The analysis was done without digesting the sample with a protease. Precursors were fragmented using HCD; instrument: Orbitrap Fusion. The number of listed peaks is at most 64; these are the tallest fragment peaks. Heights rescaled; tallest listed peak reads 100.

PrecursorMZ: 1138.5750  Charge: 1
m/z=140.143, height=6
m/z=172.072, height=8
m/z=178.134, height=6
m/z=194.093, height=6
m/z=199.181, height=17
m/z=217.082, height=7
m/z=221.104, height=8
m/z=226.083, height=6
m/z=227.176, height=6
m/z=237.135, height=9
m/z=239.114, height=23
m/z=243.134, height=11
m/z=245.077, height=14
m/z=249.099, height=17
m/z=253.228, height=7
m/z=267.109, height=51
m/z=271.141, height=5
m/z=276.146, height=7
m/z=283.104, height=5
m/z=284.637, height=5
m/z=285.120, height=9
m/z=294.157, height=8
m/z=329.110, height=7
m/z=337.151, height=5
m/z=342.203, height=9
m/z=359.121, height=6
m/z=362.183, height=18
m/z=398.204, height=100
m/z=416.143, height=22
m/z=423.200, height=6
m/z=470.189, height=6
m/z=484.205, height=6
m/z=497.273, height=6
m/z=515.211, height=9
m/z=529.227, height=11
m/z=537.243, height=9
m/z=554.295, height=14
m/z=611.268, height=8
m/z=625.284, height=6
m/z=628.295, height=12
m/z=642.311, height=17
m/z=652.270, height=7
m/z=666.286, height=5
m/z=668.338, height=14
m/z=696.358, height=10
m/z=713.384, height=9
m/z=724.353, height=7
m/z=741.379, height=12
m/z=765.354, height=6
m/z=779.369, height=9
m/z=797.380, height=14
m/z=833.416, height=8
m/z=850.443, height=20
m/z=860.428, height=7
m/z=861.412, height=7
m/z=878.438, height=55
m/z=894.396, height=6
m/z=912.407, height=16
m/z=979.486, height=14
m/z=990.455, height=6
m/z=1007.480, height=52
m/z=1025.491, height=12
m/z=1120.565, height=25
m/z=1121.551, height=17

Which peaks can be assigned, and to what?
y3 at 398.204 | b8 at 878.438 | b9 at 1007.480 | internal-HE at 267.109 | precursor-H2O at 1120.565 | internal-HE-CO at 239.114 | internal-DENG at 416.143 | a8 at 850.443 | precursor-NH3 at 1121.551 | internal-HE-H2O at 249.099 | b6 at 642.311 | a2 at 199.181 | y8 at 912.407 | y6 at 668.338 | a9 at 979.486 | y7 at 797.380 | y5 at 554.295 | internal-DE at 245.077 | y9 at 1025.491 | b7 at 741.379 | y2-H2O at 243.134 | internal-VH at 237.135 | b3 at 342.203 | y7-H2O at 779.369 | a7 at 713.384 | internal-GVH at 294.157 | internal-NG at 172.072 | internal-DE-CO at 217.082 | b8-NH3 at 861.412 | b7-NH3 at 724.353 | b8-H2O at 860.428 | internal-DEN at 359.121 | internal-GVHE at 423.200 | b6-NH3 at 625.284 | y4 at 497.273 | b9-NH3 at 990.455 | b2 at 227.176 | y8-H2O at 894.396 | internal-NGV at 271.141

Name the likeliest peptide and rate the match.
#1 IIDENGVHEL (prob. 0.99)

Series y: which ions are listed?
y3, y4, y5, y6, y7, y8 and y9.

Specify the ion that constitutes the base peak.
m/z 398.204 is assigned as y3, that is, the last 3 residues (HEL), charge 1+.